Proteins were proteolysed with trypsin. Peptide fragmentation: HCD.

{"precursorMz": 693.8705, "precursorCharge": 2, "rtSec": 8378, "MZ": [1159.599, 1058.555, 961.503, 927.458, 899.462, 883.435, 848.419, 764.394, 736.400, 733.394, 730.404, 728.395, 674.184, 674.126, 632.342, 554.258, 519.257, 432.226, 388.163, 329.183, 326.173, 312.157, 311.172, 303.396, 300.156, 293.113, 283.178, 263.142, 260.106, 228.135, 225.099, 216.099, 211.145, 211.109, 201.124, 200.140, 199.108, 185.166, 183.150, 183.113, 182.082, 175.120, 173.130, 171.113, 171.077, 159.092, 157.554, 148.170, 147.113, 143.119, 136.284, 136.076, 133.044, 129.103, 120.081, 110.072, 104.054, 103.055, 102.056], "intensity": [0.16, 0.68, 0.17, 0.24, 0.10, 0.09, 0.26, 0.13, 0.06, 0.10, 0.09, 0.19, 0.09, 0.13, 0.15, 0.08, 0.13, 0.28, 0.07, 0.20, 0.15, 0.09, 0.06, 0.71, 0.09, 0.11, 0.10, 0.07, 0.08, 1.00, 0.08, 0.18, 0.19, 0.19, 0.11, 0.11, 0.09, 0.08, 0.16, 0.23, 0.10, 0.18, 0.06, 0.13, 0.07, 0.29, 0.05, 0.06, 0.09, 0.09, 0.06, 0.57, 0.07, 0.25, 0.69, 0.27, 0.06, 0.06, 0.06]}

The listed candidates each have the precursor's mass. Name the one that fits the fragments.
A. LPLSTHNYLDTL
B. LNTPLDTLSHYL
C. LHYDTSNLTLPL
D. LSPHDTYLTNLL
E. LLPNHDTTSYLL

Best fit: B
b and y ions that find a matching peak: 1 for A, 10 for B, 0 for C, 2 for D and 0 for E.

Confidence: 0.99
Labelled peaks: b2 228.135, y9 1058.555, Imm-Y 136.076, y3 432.226, Imm-H 110.072, y7 848.419, internal LS-H2O 183.113, b3 329.183, b2-NH3 211.109, internal PL 211.145, internal NT 216.099, y8 961.503, internal PL-CO 183.150, y10 1159.599, y5 632.342, internal PLD 326.173, y4 519.257, internal TP-CO 171.113, a2 200.140, internal LS 201.124, y6 733.394, b3-NH3 312.157, internal TP 199.108, internal SH 225.099, internal SHY 388.163, b3-H2O 311.172, internal LS-CO 173.130